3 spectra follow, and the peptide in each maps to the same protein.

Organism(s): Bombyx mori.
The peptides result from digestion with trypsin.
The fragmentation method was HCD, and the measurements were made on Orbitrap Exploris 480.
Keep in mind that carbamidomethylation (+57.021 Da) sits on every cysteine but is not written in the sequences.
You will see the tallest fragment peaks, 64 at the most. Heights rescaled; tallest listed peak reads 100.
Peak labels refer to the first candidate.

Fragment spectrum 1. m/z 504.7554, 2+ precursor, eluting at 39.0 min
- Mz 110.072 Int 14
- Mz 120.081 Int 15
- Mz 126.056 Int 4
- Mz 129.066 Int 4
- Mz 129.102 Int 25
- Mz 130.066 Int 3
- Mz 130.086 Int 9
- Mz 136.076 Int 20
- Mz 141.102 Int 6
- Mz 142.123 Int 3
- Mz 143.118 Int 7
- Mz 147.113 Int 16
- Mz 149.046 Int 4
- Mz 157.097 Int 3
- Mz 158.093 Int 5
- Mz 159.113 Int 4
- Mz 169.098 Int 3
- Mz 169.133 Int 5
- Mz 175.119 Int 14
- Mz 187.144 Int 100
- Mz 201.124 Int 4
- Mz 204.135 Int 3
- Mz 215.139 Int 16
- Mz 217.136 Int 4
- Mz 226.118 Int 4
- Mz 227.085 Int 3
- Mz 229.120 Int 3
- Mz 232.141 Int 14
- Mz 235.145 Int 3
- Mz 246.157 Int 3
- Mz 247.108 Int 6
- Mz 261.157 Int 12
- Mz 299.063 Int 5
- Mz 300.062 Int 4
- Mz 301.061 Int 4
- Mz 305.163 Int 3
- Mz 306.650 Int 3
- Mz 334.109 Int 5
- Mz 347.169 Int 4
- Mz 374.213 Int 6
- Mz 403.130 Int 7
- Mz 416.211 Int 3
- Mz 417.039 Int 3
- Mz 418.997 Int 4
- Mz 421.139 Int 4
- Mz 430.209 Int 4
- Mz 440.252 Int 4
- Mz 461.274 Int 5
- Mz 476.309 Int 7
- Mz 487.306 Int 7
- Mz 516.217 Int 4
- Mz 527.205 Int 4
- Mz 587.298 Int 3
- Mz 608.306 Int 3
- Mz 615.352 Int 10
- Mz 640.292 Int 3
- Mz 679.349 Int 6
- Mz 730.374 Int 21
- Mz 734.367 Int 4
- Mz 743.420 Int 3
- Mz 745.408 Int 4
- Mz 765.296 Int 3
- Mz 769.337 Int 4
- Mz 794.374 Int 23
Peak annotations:
129.102  y1-H2O
130.086  y1-NH3
147.113  y1
187.144  a2
215.139  b2
261.157  y2
334.109  internal-DAM[Oxidation]
421.139  internal-DAM[Oxidation]S
461.274  y4
608.306  y5
615.352  y6-CH4SO
679.349  y6
730.374  y7-CH4SO
794.374  y7
Best match: TLDAM[Oxidation]SINK, 99%

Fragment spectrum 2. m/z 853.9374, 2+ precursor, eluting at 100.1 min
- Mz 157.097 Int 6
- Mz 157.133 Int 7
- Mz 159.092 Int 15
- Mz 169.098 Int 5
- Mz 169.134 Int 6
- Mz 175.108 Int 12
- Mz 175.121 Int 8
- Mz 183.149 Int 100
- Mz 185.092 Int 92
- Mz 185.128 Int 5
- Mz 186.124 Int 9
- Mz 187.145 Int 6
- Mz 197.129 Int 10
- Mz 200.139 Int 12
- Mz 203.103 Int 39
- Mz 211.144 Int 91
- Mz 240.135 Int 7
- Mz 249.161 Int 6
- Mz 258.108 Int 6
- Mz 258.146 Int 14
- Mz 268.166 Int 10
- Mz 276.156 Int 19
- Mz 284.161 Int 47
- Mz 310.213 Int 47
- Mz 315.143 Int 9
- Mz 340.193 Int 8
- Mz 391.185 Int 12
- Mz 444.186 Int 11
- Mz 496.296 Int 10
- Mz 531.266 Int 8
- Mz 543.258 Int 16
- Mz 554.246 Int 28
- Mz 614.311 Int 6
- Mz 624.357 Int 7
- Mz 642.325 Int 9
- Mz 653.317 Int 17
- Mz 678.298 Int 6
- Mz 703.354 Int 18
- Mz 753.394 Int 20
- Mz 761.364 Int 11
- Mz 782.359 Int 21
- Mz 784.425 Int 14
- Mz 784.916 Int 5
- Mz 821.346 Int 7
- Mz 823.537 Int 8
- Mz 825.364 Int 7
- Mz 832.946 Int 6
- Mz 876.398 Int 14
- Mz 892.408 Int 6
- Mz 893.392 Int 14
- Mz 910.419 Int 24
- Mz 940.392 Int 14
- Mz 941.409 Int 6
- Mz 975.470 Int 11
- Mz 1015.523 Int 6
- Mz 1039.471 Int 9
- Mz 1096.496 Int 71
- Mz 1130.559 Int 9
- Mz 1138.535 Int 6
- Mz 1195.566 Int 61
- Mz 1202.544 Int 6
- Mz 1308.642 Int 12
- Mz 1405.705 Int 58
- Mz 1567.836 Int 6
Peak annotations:
159.092  immonium W
169.134  internal-VP-CO
175.108  a2
183.149  internal-PI-CO
185.092  b2-H2O
197.129  internal-VP
203.103  b2
211.144  internal-PI
258.108  internal-QE
258.146  y2-H2O
276.156  y2
284.161  b3-H2O
310.213  internal-VPI
315.143  internal-WQ
391.185  y3
444.186  internal-WQE
496.296  internal-PIVW
543.258  internal-VWQE
554.246  y4
653.317  y5
703.354  y11(2+)
753.394  internal-PIVWQE
782.359  y6
892.408  y7-H2O
893.392  y7-NH3
910.419  y7
1096.496  y8
1195.566  y9
1308.642  y10
1405.705  y11
Best match: TTVPIVWQEVYDEK, 99%

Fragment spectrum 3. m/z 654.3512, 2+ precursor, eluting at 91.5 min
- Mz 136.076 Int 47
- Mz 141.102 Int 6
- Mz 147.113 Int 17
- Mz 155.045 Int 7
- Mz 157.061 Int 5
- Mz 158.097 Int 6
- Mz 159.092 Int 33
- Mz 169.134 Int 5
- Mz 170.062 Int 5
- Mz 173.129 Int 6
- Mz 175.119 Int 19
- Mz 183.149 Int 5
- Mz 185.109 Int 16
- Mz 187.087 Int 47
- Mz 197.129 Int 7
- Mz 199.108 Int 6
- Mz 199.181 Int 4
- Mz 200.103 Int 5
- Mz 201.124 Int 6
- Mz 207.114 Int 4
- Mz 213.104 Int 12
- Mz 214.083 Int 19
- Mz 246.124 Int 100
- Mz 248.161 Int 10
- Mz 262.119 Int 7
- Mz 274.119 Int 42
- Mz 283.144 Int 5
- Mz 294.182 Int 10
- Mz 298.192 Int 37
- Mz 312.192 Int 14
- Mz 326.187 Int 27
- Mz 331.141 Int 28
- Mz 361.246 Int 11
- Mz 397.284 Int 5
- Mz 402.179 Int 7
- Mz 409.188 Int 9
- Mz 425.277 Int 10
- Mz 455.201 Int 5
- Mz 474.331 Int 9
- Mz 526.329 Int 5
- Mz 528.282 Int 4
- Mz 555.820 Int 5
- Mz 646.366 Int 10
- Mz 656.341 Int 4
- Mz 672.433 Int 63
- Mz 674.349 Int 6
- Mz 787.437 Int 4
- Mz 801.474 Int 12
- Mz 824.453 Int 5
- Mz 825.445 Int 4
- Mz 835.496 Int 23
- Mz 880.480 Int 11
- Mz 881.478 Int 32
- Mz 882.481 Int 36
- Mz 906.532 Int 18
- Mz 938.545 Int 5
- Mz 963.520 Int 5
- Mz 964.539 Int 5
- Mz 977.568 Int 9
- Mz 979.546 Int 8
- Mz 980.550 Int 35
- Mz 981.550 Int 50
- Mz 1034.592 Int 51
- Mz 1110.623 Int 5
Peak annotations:
136.076  immonium Y
147.113  y1
159.092  immonium W
199.108  internal-PT
200.103  internal-GAA
246.124  a2
248.161  y2
274.119  b2
294.182  internal-PTL-H2O
312.192  internal-PTL
331.141  b3
361.246  y3
402.179  b4
425.277  internal-PTLL
455.201  b5-H2O
474.331  y4
526.329  internal-PTLLT
672.433  y6
835.496  y7
906.532  y8
977.568  y9
1034.592  y10
Best match: SWGAAYPTLLTK, 99%

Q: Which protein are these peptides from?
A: Beta-hexosaminidase (A0A8R2AJL6).

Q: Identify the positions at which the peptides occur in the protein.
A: TLDAMSINK (224-232), SWGAAYPTLLTK (299-310), TTVPIVWQEVYDEK (397-410).

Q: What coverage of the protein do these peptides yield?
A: Of the 559 residues in the protein, the peptides cover 35, or 6%.